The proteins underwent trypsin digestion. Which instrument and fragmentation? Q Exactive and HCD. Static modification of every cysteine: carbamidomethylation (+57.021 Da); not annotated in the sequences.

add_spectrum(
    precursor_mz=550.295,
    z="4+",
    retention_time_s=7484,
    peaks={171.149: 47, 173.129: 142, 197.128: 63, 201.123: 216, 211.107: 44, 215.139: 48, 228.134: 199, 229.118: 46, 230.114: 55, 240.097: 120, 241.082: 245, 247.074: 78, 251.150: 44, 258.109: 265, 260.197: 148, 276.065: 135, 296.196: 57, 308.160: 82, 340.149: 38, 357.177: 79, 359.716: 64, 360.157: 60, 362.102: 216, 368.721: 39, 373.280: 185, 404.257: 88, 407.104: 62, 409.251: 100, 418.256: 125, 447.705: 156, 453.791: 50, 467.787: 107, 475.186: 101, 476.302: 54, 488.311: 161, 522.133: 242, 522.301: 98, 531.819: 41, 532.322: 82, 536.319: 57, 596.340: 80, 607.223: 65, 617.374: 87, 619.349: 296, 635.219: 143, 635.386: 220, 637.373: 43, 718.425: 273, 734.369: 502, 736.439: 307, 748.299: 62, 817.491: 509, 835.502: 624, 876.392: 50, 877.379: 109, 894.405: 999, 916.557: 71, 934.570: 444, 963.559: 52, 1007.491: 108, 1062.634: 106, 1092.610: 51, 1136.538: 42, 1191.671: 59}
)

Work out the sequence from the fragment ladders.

The precursor, m/z 550.295 with charge state 4+, has neutral mass 2197.151 Da.

y fragments, read from the C-terminus, starting with one water and one proton (19.018):
y2 260.197: +241.179 = a gap that could be K + L/I
y3 373.280: +113.083 = L/I
y4 488.311: +115.031 = D
y5 619.349: +131.038 = M
y6 734.369: +115.020 = D
y7 894.405: +160.036 = C(+57.02)
y8 1007.491: +113.086 = L/I
y9 1136.538: +129.047 = E
Delta (MH+ - last y): 1061.62 = residues left unassigned

b ladder from the N-terminus, baseline proton = 1.007:
b2 201.123: +200.116 = a gap that could be L/I + S, or T + V
b? 522.301: +321.178 = residues left unassigned
b? 635.386: +113.085 = L/I
b? 736.439: +101.053 = T
b? 835.502: +99.063 = V
b? 934.570: +99.068 = V
b? 1062.634: +128.064 = Q
b? 1191.671: +129.037 = E

Sequence with mass gaps: (200.116 Da)(321.178 Da)LTVVQELCDMDL(241.179 Da). Any L could be I.

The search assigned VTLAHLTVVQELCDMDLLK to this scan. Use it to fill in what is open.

200.116 = VT (calculated 200.116)
321.178 = LAH (calculated 321.180)
241.179 = LK (calculated 241.179)
The whole peptide comes to 2197.149 Da, against 2197.151 measured.

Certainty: high
Labelled peaks:
260.197 y2
373.280 y3
488.311 y4
619.349 y5
734.369 y6
894.405 y7
447.705 y7 2+
1007.491 y8
1136.538 y9
201.123 b2
522.301 b5
635.386 b6
736.439 b7
368.721 b7 2+
835.502 b8
418.256 b8 2+
934.570 b9
467.787 b9 2+
1062.634 b10
531.819 b10 2+
1191.671 b11
596.340 b11 2+
876.392 y7-H2O
877.379 y7-NH3
296.196 b3-H2O
617.374 b6-H2O
718.425 b7-H2O
359.716 b7-H2O 2+
817.491 b8-H2O
409.251 b8-H2O 2+
916.557 b9-H2O
173.129 a2
197.128 int(TL-H2O)
215.139 int(TL)
228.134 int(VQ)
229.118 int(DL)
230.114 int(QE-CO)
240.097 int(QE-H2O)
247.074 int(DM)
251.150 int(HL)
258.109 int(QE)
276.065 int(CD)
357.177 int(VQE)
360.157 int(MDL)
362.102 int(DMD)
407.104 int(CDM)
475.186 int(DMDL)
522.133 int(CDMD)